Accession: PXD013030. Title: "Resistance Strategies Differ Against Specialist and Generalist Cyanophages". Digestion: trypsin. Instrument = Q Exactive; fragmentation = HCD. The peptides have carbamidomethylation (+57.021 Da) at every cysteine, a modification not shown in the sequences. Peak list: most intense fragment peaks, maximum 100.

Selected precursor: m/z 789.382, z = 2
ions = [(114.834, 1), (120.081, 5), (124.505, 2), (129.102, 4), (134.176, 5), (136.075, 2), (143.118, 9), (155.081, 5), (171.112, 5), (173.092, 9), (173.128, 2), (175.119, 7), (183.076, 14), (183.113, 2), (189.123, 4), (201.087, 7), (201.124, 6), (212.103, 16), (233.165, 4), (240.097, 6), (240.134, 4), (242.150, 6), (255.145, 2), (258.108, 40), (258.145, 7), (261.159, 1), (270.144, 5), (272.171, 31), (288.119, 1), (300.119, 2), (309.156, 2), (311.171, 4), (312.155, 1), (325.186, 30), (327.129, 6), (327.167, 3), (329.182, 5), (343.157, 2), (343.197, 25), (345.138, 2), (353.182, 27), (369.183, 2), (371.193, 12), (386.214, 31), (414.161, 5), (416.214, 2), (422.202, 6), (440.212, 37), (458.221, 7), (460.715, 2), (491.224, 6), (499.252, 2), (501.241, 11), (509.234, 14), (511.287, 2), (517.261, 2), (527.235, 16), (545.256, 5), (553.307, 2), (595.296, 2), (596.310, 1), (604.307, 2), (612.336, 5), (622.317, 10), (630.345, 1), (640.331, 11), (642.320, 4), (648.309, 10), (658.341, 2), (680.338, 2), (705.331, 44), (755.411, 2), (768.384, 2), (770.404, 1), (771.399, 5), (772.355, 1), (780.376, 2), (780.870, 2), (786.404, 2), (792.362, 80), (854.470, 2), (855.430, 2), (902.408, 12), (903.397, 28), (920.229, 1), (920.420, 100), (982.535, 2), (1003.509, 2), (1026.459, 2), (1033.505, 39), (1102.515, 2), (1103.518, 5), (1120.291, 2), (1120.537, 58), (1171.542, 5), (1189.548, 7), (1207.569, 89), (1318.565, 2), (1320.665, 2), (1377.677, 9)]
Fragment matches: y(1) = 175.119; y(2) = 272.171; y(3) = 386.214; y(4) = 501.241; y(5) = 648.309; y(6) = 705.331; y(7) = 792.362; y(8) = 920.420; y(8)^2 = 460.715; y(9) = 1033.505; y(9)^2 = 517.261; y(10) = 1120.537; y(11) = 1207.569; y(13) = 1377.677; b(2) = 201.087; b(3) = 258.108; b(4) = 371.193; b(5) = 458.221; b(6) = 545.256; b(7) = 658.341; b(8) = 786.404; y(2)-NH3 = 255.145; y(8)-H2O = 902.408; y(8)-NH3 = 903.397; y(10)-NH3 = 1103.518; y(11)-H2O = 1189.548; y(13)-H2O^2 = 680.338; b(2)-H2O = 183.076; b(3)-H2O = 240.097; b(4)-H2O = 353.182; b(5)-H2O = 440.212; b(7)-H2O = 640.331; b(8)-H2O = 768.384; a(2) = 173.092; a(4) = 343.197; a(7) = 630.345; prec-H2O^2 = 780.376; prec-NH3^2 = 780.870; int GL-CO = 143.118; int GL = 171.112; int LS-CO = 173.128; int LS-H2O = 183.113; int LS = 201.124; int NP = 212.103; int GLS-H2O = 240.134; int IQ = 242.150; int GLS = 258.145; int SIQ-H2O = 311.171; int DNP = 327.129; int SIQ = 329.182; int SSIQ = 416.214; Imm-F = 120.081
Match: EAGLSSIQSGFDNPR
Match probability: 99%
Modifications: none; Theoretical neutral mass: 1576.7481 Da; Matched intensity: 82%; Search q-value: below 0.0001